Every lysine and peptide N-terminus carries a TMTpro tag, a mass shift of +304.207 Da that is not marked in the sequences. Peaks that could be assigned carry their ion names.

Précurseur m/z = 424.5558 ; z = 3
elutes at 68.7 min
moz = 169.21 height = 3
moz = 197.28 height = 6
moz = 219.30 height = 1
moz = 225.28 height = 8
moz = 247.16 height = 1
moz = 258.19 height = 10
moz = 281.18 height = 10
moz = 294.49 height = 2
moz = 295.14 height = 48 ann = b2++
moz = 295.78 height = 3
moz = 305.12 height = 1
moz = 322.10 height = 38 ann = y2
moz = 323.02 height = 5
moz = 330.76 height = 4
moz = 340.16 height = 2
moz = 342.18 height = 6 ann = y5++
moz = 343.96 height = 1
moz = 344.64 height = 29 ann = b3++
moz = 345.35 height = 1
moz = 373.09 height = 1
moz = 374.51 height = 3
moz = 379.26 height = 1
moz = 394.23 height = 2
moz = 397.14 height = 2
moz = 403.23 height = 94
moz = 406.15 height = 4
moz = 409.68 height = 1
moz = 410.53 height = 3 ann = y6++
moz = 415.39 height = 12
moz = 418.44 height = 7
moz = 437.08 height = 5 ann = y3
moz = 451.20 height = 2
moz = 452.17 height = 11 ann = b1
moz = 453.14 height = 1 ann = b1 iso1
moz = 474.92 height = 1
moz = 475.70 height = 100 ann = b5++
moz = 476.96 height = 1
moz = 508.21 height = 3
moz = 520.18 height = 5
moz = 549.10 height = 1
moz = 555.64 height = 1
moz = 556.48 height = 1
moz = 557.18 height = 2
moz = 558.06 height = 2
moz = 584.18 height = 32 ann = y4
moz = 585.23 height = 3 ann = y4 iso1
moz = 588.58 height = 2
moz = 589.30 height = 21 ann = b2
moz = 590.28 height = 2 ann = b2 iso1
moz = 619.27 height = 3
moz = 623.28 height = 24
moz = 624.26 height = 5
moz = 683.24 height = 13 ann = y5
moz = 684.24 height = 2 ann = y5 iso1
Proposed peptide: FHVFDM(ox)R, very strong
Molecular formula: C52[13C]7H87N13[15N]2O14S
Precursor error: +0.2 ppm
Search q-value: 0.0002
Neutral mass: 1270.646 Da

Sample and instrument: The sample was prepared from Mus musculus. The study asks how acute loss of H3K4me3, induced by auxin-triggered degradation of the SET1/COMPASS subunit DPY30 in mouse embryonic stem cells, affects RNA polymerase II transcription. In this dataset the RNA polymerase II interactome is compared between DMSO-treated (0 h) and auxin-treated (8 h) DPY30-mAID cells, using RNA polymerase II and IgG immunoprecipitations quantified together by TMTpro multiplexing. Conditions of this sample: strain: E14 embryonic stem cells, DPY30-mAID; material: cells; extract: immunoprecipitate; mixed conditions: vehicle (DMSO) 0 h and auxin 8 h; anti-RNA polymerase II and IgG control pull-downs. Enzymatic digestion was performed using trypsin. Mass spectrometer Orbitrap Fusion Lumos, fragmentation CID. Low-resolution MS/MS; allow 0.5 m/z on fragment masses.